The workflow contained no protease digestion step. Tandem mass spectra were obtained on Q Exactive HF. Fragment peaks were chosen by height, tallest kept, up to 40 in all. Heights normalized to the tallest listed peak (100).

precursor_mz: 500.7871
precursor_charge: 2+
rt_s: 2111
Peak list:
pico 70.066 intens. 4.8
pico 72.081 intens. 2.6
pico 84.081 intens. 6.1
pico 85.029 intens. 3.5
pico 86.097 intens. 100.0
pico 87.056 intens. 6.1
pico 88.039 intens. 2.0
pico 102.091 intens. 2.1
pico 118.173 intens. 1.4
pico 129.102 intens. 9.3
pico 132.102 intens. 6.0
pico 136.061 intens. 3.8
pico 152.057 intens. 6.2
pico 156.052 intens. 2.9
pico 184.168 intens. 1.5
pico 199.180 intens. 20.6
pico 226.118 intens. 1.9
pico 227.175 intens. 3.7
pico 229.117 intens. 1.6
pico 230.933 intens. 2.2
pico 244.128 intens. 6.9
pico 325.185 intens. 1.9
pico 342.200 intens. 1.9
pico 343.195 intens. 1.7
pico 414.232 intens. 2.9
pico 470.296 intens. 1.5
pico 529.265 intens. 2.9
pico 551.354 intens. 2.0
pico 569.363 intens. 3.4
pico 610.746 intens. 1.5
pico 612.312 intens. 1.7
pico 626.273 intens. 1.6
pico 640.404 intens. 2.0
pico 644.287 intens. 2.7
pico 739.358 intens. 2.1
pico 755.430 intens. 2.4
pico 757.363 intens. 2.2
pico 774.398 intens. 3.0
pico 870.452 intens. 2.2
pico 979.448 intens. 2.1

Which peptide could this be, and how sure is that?
1. LLDKVADNL (0.99)

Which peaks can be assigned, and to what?
86.097  imm L/I
199.180  a2
244.128  DK internal
87.056  imm N
84.081  imm K-NH3
132.102  y1
227.175  b2
569.363  b5
774.398  y7
414.232  DKVA internal
72.081  imm V
755.430  b7
757.363  y7-NH3
870.452  y8-NH3
640.404  b6
551.354  b5-H2O
88.039  imm D
342.200  b3
343.195  DKV internal
229.117  y2-NH3
470.296  b4

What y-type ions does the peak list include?
y1 and y7.

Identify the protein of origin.
Interleukin enhancer-binding factor 3 (ILF3, Q12906), residues 124 to 132.

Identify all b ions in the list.
b2, b3, b4, b5, b6 and b7.

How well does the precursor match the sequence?
theoretical_mz=500.7873; error=-0.4 ppm.